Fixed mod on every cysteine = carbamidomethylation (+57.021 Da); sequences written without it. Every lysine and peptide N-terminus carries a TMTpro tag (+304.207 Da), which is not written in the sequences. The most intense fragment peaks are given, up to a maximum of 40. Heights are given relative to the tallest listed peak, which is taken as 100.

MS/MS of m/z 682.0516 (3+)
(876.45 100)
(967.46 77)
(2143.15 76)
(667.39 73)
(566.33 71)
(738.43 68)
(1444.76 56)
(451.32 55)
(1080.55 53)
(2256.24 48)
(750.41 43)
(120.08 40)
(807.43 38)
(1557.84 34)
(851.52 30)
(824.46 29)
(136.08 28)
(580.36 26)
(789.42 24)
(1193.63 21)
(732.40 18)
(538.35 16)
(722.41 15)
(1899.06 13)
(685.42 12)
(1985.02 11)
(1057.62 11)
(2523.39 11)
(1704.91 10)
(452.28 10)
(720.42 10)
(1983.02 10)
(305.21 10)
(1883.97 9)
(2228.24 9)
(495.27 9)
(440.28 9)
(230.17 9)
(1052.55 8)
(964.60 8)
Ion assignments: 451.32 y1 +K; 580.36 y2 +E; 667.39 y3 +S; 738.43 y4 +A; 851.52 y5 +L; 964.60 y6 +L; 452.28 b1 +F; 566.33 b2 +N; 750.41 b4 +PS; 807.43 b5 +G; 967.46 b6 +C; 1080.55 b7 +L; 1193.63 b8 +L; 720.42 y4-H2O; 732.40 b4-H2O; 789.42 b5-H2O; 722.41 a4; 1052.55 a7; 120.08 imm. F; 305.21 cleaved tag
Candidate: FNPSGCLLLASEK (high, 99%)
Modifications: only the fixed ones
Molecular formula: C79[13C]14H152N18[15N]4O26S
Calculated monoisotopic mass: 2043.1320 Da
Bond coverage: 11 of 12
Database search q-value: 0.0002
Protein's organism: Rattus norvegicus
Precursor neutral mass: 2043.133 Da

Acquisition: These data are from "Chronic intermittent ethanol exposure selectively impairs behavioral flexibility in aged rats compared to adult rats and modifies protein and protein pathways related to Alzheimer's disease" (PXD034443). Sample: Rattus norvegicus. The sample: material: hippocampus; time: aged (70 weeks old at start); tmt mix: ethanol gavage and water gavage rats; fraction: 14. Digest: trypsin. Recorded on Q Exactive HF.